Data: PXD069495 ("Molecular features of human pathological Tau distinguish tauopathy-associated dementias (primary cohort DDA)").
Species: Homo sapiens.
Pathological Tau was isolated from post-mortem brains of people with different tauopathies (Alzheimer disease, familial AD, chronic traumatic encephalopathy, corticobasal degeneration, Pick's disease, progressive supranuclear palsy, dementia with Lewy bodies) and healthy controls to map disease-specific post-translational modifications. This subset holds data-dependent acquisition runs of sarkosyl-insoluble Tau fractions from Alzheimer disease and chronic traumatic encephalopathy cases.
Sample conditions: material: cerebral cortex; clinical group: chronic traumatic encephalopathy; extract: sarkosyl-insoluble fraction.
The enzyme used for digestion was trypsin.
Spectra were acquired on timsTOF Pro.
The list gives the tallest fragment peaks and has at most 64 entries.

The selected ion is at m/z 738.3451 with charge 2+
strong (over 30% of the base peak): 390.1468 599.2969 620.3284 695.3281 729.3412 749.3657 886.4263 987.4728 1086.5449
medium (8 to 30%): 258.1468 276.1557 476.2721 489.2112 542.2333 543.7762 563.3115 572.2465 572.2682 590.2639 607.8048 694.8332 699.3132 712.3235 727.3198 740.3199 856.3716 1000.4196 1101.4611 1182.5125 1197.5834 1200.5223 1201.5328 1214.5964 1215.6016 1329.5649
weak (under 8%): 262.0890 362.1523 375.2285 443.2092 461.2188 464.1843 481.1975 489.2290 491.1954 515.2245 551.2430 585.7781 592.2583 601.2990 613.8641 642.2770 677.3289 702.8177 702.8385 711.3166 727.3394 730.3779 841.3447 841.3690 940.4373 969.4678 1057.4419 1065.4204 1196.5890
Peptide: SC[+71.0371]QVTHEGSTVEK (99%)
PTMs: propionamide on C2
Theoretical neutral mass: 1474.6722 Da
Precursor mass error: +2.3 ppm
Explained intensity: 78%
Bond coverage: 12 of 12
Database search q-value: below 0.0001
Neutral mass: 1474.676 Da
Specificity: one end was not made by the enzyme
Order not fixed by the main ion series: none
Peak identities:
ion	m/z
y2-H2O	258.1468
b2	262.0890
y2	276.1557
a3	362.1523
y3	375.2285
b3	390.1468
a4	461.2188
y4	476.2721
b4	489.2112
b10-H2O^2+	542.2333
y10^2+	543.7762
b10^2+	551.2430
y5	563.3115
b5-H2O	572.2465
b5	590.2639
b11-NH3^2+	592.2583
y11-NH3^2+	599.2969
y11^2+	607.8048
y6	620.3284
y12^2+	694.8332
b6	727.3198
precursor-H2O^2+	729.3412
y7	749.3657
b7	856.3716
y8	886.4263
y9-H2O	969.4678
y9	987.4728
b9	1000.4196
y10	1086.5449
b10	1101.4611
b11-H2O	1182.5125
y11-H2O	1196.5890
y11-NH3	1197.5834
b11	1200.5223
b11 isotope	1201.5328
y11	1214.5964
y11 isotope	1215.6016
b12	1329.5649